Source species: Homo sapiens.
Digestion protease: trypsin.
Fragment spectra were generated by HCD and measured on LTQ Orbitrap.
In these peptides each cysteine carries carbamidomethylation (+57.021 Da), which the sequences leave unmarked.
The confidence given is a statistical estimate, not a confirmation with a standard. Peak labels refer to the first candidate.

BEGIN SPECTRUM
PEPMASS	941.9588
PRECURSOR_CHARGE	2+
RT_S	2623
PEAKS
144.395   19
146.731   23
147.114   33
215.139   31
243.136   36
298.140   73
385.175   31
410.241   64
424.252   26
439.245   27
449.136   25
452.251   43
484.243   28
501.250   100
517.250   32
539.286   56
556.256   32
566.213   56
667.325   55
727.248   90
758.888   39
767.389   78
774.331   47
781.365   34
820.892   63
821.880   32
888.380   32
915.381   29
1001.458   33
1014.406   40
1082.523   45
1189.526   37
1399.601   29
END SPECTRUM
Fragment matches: 147.114 -> y1 +K | 501.250 -> y4 +PPC | 774.331 -> y6 +P(ox)C | 888.380 -> y7 +N | 1001.458 -> y8 +I | 1189.526 -> y10 +ST | 820.892 -> y15^2 | 243.136 -> b2 +LE | 484.243 -> b5 +PSG | 215.139 -> a2 | 452.251 -> int. PSGPI | 539.286 -> int. PSGPIS
Candidates, best first:
1. LEPSGPISTINP(ox)CPPCK	low
2. LEPSGPISTINPCP(ox)PCK	very low
3. LEPSGPISTINPCPP(ox)CK	very low